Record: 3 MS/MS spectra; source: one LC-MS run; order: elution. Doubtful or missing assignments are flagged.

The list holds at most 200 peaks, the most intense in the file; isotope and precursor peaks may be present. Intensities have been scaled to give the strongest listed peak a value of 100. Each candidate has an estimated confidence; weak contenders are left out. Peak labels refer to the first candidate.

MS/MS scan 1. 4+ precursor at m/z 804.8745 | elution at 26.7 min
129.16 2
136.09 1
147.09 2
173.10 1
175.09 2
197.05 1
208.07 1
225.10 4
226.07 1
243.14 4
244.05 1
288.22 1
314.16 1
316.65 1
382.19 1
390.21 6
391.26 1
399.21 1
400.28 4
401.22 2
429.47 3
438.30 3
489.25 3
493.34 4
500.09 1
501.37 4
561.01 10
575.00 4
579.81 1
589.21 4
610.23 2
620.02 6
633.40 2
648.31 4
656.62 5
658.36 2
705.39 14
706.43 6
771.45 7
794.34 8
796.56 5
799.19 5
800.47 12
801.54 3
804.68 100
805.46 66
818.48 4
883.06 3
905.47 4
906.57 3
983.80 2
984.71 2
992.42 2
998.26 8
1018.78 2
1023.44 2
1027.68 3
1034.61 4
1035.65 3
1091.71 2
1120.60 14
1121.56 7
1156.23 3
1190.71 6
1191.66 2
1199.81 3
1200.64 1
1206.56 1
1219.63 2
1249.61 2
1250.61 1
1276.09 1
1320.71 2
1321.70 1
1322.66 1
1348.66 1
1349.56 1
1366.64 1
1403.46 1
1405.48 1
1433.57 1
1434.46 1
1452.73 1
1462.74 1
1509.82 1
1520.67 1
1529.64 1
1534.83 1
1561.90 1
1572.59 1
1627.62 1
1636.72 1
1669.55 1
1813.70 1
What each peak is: 175.09 y1 +R, 400.28 y3 +PQ, 501.37 y4 +T, 648.31 y5 +F, 705.39 y6 +G, 818.48 y7 +L, 905.47 y8 +S, 1249.61 y11 +SQE, 1320.71 y12 +A, 998.26 y26^3, 225.10 b2 +SH, 438.30 b4 +GR, 316.65 b6^2 +PP, 429.47 b8^2 +PQ, 493.34 b9^2 +Q, 575.00 b10^2 +Y, 883.06 b15^2, 589.21 b15^3, 983.80 b17^2 +MA, 1027.68 b18^2 +S, 1091.71 b19^2 +Q, 1156.23 b20^2 +E, 771.45 b20^3, 1199.81 b21^2 +S, 382.19 y3-H2O, 208.07 b2-NH3, 1190.71 b21-H2O^2, 197.05 a2, 1120.60 a10, 136.09 immonium Y, 706.43 y6 isotope, 906.57 y8 isotope, 1250.61 y11 isotope, 1321.70 y12 isotope
Top candidate: SHGRPPPQQYYNSDHMASQESLGFTPQR picked at isotope +1
How sure: firm
From protein: H/ACA ribonucleoprotein complex non-core subunit NAF1 (Naf1, Q3UMQ8) | Neutral mass: 3215.469 Da (M+1 peak)

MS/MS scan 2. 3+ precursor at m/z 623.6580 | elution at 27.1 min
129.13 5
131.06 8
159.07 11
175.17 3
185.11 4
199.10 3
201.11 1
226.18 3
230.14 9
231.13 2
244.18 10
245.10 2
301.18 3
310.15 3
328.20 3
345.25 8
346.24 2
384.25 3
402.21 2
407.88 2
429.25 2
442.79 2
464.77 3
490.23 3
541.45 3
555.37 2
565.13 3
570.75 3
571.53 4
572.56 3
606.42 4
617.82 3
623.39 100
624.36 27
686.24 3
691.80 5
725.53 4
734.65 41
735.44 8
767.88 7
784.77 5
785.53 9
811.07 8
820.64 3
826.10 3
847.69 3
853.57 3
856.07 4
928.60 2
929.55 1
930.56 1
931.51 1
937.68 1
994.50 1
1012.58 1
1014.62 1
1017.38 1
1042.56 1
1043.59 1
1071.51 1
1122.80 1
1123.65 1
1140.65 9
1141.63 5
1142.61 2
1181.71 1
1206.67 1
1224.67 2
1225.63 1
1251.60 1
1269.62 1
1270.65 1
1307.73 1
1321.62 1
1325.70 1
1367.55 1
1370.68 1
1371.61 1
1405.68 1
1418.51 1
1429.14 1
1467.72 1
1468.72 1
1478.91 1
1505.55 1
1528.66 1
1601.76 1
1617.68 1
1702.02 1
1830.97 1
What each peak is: 244.18 y2 +PK, 345.25 y3 +T, 928.60 y8, 464.77 y8^2, 1140.65 y10 +PD, 570.75 y10^2, 1269.62 y11 +E, 734.65 y13^2 +PT, 490.23 y13^3, 784.77 y14^2 +T, 820.64 y15^2 +A, 856.07 y16^2 +A, 159.07 b2 +SA, 230.14 b3 +A, 301.18 b4 +A, 402.21 b5 +T, 129.13 y1-H2O, 226.18 y2-H2O, 328.20 y3-NH3, 555.37 y5-NH3, 1123.65 y10-NH3, 725.53 y13-H2O^2, 384.25 b5-H2O, 131.06 a2, 617.82 parent-H2O^3, 929.55 y8 isotope, 1141.63 y10 isotope, 1270.65 y11 isotope
Top candidate: SAAATPTEPDLKDQVTPK
How sure: firm
From protein: 28S rRNA (cytosine-C(5))-methyltransferase (Nop2, Q922K7) | Neutral mass: 1867.952 Da

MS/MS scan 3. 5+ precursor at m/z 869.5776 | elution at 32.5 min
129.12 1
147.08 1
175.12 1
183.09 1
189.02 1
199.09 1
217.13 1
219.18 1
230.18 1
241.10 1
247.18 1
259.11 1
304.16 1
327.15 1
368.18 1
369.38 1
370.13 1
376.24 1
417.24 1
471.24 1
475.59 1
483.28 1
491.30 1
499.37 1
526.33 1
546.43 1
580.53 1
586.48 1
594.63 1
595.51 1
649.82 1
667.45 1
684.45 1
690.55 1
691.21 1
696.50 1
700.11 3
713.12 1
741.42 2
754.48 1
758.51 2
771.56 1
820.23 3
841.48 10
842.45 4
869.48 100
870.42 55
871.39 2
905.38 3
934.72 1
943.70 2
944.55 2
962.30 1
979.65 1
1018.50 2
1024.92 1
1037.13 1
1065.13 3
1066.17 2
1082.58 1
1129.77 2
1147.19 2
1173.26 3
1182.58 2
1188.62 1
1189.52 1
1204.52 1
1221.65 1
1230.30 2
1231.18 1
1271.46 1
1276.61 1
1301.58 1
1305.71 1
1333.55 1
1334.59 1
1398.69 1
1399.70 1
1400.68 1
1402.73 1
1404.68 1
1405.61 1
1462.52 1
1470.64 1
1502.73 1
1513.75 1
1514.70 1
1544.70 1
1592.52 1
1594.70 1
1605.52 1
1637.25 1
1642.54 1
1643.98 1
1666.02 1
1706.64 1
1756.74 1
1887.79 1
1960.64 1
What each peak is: 147.08 y1 +K, 376.24 y3 +KT, 491.30 y4 +D, 1188.62 y10, 594.63 y10^2, 1301.58 y11 +L, 1398.69 y12 +P, 700.11 y12^2, 979.65 y17^2, 1065.13 y19^2 +GN, 1129.77 y20^2 +E, 1173.26 y21^2 +S, 1230.30 y22^2 +N, 259.11 b2 +Q[+0.9840]E, 754.48 b7, 649.82 b12^2, 771.56 b15^2 +SGV, 943.70 b18^2 +DTQ, 696.50 b20^3 +NS, 758.51 b22^3 +EG, 129.12 y1-H2O, 230.18 y2-H2O, 241.10 b2-H2O, 370.13 b3-NH3, 1399.70 y12 isotope
Top candidate: Q[+0.9840]EKPVNGEDKGDSGVDTQNSEGNADEEDPLGPNCYYDKTK
How sure: tentative
Competing matches: QEKPVN[+0.9840]GEDKGDSGVDTQNSEGNADEEDPLGPNCYYDKTK (speculative); QEKPVNGEDKGDSGVDTQNSEGN[+0.9840]ADEEDPLGPNCYYDKTK (speculative)
From protein: Protein LSM14 homolog A (Lsm14a, Q8K2F8) | Neutral mass: 4342.852 Da

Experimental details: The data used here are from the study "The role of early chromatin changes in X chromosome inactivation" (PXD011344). The sample was prepared from Mus musculus. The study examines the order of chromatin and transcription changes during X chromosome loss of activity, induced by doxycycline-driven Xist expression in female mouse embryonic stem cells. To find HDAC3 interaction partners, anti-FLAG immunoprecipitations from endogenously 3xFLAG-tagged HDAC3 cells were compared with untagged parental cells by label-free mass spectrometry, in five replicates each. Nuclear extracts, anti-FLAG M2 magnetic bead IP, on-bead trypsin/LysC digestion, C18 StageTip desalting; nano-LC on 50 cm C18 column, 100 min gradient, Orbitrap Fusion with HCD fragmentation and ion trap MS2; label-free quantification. The sample: strain: TX1072 female embryonic stem cell line or derived clone; material: embryonic stem cell nuclear extract; extract: anti-FLAG immunoprecipitation, on-bead digest. The digestion used trypsin. Instrument used: Orbitrap Fusion. Fragmentation used: HCD. The fragment scans are low resolution (about ±0.5 m/z).